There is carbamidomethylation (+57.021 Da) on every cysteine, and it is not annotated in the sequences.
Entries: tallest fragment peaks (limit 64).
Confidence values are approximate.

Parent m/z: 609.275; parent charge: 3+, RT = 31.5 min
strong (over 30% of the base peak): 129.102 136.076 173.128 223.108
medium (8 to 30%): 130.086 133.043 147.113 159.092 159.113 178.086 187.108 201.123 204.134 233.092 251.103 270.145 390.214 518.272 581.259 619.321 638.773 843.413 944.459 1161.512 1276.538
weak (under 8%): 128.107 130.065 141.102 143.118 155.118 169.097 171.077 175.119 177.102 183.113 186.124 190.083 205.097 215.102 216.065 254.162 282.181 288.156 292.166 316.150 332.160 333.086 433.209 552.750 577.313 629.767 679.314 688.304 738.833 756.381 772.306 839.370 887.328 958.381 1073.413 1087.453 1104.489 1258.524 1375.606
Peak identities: 147.113: y1, 204.134: y2, 390.214: y3, 518.272: y5, 619.321: y6, 756.381: y7, 843.413: y8, 944.459: y9, 1104.489: y10, 552.750: y10++, 1161.512: y11, 581.259: y11++, 1276.538: y12, 638.773: y12++, 1375.606: y13, 688.304: y13++, 738.833: y14++, 251.103: b2, 129.102: y1-H2O, 130.086: y1-NH3, 186.124: y2-H2O, 187.108: y2-NH3, 1087.453: y10-NH3, 1258.524: y12-H2O, 629.767: y12-H2O++, 233.092: b2-H2O, 332.160: b3-H2O, 433.209: b4-H2O, 223.108: a2, 173.128: int(VT-CO), 183.113: int(VT-H2O), 201.123: int(VT), 215.102: int(VD), 270.145: int(SVT-H2O), 288.156: int(SVT), 316.150: int(TVD), 333.086: int(DGC), 133.043: immonium C(cam), 136.076: immonium Y, 159.092: immonium W
Interpretation: YSVTVDGCTSHTGAWGK [very high]
Bond coverage: 14 of 16
Protein match: Collagen alpha-1(I) chain (COL1A1, P02452)
Protein positions: 1408-1424
Organism: Homo sapiens

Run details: Sample origin: Homo sapiens. Experimental condition: strain: primary adipose-derived stem cells; medium: StemPro E8 serum- and albumin-free medium; time: 24 h preconditioning; method: nanoUPLC C18 reversed phase, Q Exactive Plus, positive mode, label-free. Fragmentation method: HCD.